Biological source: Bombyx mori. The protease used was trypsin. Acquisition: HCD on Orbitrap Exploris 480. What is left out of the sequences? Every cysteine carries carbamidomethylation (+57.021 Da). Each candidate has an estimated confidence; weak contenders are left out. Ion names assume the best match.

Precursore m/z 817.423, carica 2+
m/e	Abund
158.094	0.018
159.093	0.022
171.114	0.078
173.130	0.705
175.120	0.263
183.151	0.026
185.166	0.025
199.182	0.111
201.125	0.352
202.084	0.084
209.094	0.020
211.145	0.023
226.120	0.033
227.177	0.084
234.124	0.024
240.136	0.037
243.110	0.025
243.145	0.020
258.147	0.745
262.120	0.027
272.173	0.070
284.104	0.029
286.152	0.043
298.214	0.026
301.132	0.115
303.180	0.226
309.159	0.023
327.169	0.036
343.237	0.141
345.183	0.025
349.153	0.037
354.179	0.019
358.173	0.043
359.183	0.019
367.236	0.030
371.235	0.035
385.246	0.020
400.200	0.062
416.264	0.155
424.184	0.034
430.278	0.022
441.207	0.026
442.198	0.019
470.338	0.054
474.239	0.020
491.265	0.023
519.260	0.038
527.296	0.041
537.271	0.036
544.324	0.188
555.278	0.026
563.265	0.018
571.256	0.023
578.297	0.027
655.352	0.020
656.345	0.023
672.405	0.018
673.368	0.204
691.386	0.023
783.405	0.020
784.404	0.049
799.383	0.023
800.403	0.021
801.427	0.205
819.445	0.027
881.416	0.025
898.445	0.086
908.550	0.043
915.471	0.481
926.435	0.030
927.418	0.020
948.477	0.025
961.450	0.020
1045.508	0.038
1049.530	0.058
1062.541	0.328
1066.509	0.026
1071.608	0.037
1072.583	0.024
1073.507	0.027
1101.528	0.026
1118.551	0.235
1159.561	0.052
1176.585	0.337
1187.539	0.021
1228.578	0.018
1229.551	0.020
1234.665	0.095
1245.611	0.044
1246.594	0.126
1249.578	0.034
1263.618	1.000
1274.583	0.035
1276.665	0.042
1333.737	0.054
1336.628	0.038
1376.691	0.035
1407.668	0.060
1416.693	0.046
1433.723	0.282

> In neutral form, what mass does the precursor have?
A neutral mass of 1632.831 Da follows from (m/z − 1.00728) × 2.

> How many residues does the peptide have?
14 residues long.

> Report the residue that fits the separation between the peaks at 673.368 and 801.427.
The gap amounts to 128.059; the matching residue is glutamine (Q) at residue mass 128.059.

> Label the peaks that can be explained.
y1 +R at 175.120, y2 +Q at 303.180, y3 +I at 416.264, y4 +Q at 544.324, y5 +E at 673.368, y6 +Q at 801.427, y7 +N at 915.471, y8 +F at 1062.541, y9 +N at 1176.585, y10 +S at 1263.618, y11 +I at 1376.691, y12 +G at 1433.723, b2 +SI at 201.125, b3 +G at 258.147, b4 +I at 371.235, y1-NH3 at 158.094, y2-NH3 at 286.152, y4-NH3 at 527.296, y5-H2O at 655.352, y5-NH3 at 656.345, y6-NH3 at 784.404, y7-NH3 at 898.445, y8-NH3 at 1045.508, y9-NH3 at 1159.561, y10-H2O at 1245.611, y10-NH3 at 1246.594, y12-NH3 at 1416.693, b3-H2O at 240.136, b6-NH3 at 555.278, b10-NH3 at 1073.507, a2 at 173.130, a4 at 343.237, int IG at 171.114, int SN at 202.084, int NF-CO at 234.124, int NQ at 243.110, int NF at 262.120, int SNF at 349.153

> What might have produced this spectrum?
SIGISNFNQEQIQR
Confidence: 99%
Other contenders: none found

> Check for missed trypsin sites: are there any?
No missed sites.